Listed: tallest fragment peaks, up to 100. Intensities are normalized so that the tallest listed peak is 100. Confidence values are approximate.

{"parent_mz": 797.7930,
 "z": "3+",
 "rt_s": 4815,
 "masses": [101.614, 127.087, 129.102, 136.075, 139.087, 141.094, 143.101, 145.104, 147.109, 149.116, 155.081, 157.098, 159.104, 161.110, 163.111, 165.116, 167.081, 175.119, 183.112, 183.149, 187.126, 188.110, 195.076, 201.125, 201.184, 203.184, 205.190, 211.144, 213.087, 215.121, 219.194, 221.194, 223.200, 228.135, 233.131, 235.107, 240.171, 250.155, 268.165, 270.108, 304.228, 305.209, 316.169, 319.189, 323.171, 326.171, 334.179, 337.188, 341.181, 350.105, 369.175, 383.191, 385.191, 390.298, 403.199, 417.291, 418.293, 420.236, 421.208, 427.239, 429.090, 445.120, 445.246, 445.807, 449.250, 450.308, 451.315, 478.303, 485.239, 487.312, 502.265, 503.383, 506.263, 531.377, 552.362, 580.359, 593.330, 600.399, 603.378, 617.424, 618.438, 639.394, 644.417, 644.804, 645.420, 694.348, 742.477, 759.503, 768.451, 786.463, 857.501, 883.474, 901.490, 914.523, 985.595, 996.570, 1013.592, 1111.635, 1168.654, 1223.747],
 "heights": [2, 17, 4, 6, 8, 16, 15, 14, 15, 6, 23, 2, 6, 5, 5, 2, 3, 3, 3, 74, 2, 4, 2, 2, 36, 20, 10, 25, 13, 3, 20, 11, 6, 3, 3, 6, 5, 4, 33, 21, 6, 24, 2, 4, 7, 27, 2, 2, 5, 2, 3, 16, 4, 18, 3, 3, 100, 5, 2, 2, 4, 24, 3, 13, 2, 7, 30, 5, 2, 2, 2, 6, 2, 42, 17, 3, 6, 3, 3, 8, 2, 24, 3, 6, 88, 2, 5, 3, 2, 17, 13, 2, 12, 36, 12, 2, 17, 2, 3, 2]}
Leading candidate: (+304.21)-ILNPDGVPLGPLDFSTK(+304.21)
How sure: 99%
Other contenders: nothing close
PTMs: an iTRAQ 8-plex tag on the N-terminus and an iTRAQ 8-plex tag on K17 | Calculated monoisotopic mass: 2390.3671 Da | Explained intensity: 67% | Backbone bonds with an ion: 14 of 16 | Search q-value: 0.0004 | Residues whose order the peaks leave open: P8-L9, P11-L12
Interpreted peaks: y1 = 451.315, y2 = 552.362, y3 = 639.394, y4 = 786.463, y5 = 901.490, y7 = 1111.635, y8 = 1168.654, b1 = 418.293, b2 = 531.377, b3 = 645.420, b4 = 742.477, b5 = 857.501, b6 = 914.523, b7 = 1013.592, b9 = 1223.747, y4-H2O = 768.451, y5-H2O = 883.474, b7-NH3 = 996.570, a1 = 390.298, a2 = 503.383, a3 = 617.424, a7 = 985.595, GP-CO internal = 127.087, GV-CO internal = 129.102, GP internal = 155.081, GV internal = 157.098, PL-CO internal = 183.149, PL internal = 211.144, PD internal = 213.087, LN internal = 228.135, FS internal = 235.107, PLG internal = 268.165, PDG internal = 270.108, PLD internal = 326.171, PDGV internal = 369.175, GPLD internal = 383.191, PLGPL internal = 478.303, PLGPLD internal = 593.330, cleaved tag = 305.209, a3 M+1 = 618.438

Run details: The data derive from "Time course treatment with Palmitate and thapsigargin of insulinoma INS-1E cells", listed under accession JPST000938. The sample was obtained from Rattus rattus. Recorded for this sample: material: INS-1E insulinoma cells; strain: INS-1E. Enzyme: trypsin. Recorded with HCD fragmentation (instrument: LTQ Orbitrap Velos).